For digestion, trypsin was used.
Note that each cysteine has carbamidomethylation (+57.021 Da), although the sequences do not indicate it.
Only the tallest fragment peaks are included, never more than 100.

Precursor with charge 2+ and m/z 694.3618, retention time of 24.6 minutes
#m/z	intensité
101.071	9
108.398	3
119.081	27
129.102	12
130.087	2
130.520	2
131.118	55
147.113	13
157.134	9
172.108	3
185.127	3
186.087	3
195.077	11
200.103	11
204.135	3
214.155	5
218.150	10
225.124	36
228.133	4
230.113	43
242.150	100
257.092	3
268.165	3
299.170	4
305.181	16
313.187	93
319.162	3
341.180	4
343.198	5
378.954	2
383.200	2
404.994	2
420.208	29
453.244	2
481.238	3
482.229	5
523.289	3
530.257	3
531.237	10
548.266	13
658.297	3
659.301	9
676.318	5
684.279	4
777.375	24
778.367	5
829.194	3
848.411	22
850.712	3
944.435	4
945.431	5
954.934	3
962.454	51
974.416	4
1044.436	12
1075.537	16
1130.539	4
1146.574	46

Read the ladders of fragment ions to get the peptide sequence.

The precursor is at m/z 694.3618, its charge is 2+, and its neutral mass is 1386.709 Da.

The y series is read from the C-terminus and starts from water plus a proton (19.018):
y1 147.113: +128.095 = K
y2 218.150: +71.037 = A
y3 305.181: +87.031 = S
y4 420.208: +115.027 = maybe D
y5 548.266: +128.058 = Q
y7 777.375: +229.109 = perhaps Q + T (order unknown)
y8 848.411: +71.036 = A
y9 962.454: +114.043 = N
y10 1075.537: +113.083 = L/I
y11 1146.574: +71.037 = A
Last y -> MH+ (whole peptide): 241.14 = perhaps L/I + Q (order unknown)

Series: b; read from: N-terminus; start: a proton (1.007):
b2 242.150: +241.143 = perhaps L/I + Q (order unknown)
b3 313.187: +71.037 = A

That gives [241.143]ALNA[229.109]Q[115.027]SAK; these steps do not settle the rest. L stands for leucine or isoleucine, which have the same mass.

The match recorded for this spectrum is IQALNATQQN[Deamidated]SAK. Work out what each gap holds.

The gap of 241.143 is IQ, calculated 241.143.
The gap of 229.109 is TQ, calculated 229.106.
The gap of 115.027 is N[Deamidated], calculated 115.027.
Calculated mass 1386.710 Da; observed 1386.709 Da.

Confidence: 0.99
Labelled peaks: 101.071 -> imm Q | 129.102 -> y1-H2O | 130.087 -> y1-NH3 | 147.113 -> y1 | 157.134 -> internal-AL-CO | 172.108 -> internal-QA-CO | 185.127 -> internal-AL | 186.087 -> internal-NA | 200.103 -> internal-QA | 214.155 -> a2 | 218.150 -> y2 | 225.124 -> b2-NH3 | 228.133 -> internal-LN | 230.113 -> internal-TQ | 242.150 -> b2 | 299.170 -> internal-ALN | 305.181 -> y3 | 313.187 -> b3 | 420.208 -> y4 | 523.289 -> b5-NH3 | 530.257 -> y5-H2O | 531.237 -> y5-NH3 | 548.266 -> y5 | 659.301 -> y6-NH3 | 777.375 -> y7 | 848.411 -> y8 | 944.435 -> y9-H2O | 945.431 -> y9-NH3 | 962.454 -> y9 | 1075.537 -> y10 | 1146.574 -> y11